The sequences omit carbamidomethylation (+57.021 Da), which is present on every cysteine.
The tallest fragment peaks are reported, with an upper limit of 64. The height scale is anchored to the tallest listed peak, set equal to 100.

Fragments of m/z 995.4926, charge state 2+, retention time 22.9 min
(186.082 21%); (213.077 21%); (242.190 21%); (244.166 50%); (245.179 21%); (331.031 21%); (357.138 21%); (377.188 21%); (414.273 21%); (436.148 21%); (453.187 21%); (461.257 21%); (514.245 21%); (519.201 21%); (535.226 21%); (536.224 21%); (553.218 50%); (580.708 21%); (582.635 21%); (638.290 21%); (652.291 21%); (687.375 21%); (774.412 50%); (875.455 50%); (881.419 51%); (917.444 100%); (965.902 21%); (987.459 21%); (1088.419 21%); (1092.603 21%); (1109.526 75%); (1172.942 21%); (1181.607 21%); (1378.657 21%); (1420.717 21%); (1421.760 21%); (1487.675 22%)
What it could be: {"VGPDSNPTLSFTSGSEGIPK": "fairly high, 90%"}
Precursor error: +0.8 ppm; Intensity explained: 48%; Bonds covered: 8 of 19; Neutral mass: 1988.971 Da; Stretches of unproven order: V1-G2, P3-N6, P7-L9, S10-F11, G14-E16, G17-I18, P19-K20
Annotated peaks:
(186.082 21%) n/a; (213.077 21%) n/a; (242.190 21%) n/a; (244.166 50%) y2; (245.179 21%) n/a; (331.031 21%) n/a; (357.138 21%) internal-GPDS; (377.188 21%) n/a; (414.273 21%) y4; (436.148 21%) n/a; (453.187 21%) n/a; (461.257 21%) n/a; (514.245 21%) n/a; (519.201 21%) n/a; (535.226 21%) n/a; (536.224 21%) n/a; (553.218 50%) b6-NH3; (580.708 21%) n/a; (582.635 21%) n/a; (638.290 21%) n/a; (652.291 21%) n/a; (687.375 21%) y7; (774.412 50%) y8; (875.455 50%) y9; (881.419 51%) b9; (917.444 100%) y18++; (965.902 21%) n/a; (987.459 21%) n/a; (1088.419 21%) n/a; (1092.603 21%) n/a; (1109.526 75%) y11; (1172.942 21%) n/a; (1181.607 21%) n/a; (1378.657 21%) n/a; (1420.717 21%) y14; (1421.760 21%) n/a; (1487.675 22%) n/a

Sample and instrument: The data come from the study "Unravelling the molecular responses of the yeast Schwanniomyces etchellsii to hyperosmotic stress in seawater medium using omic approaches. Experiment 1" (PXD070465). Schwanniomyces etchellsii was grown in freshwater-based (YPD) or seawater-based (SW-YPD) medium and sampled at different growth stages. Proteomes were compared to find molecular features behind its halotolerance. Conditions of this sample: organism: Schwanniomyces etchellsii; strain: CECT 11406; material: yeast cells. Cleaved with trypsin. These spectra were measured on TripleTOF 6600+.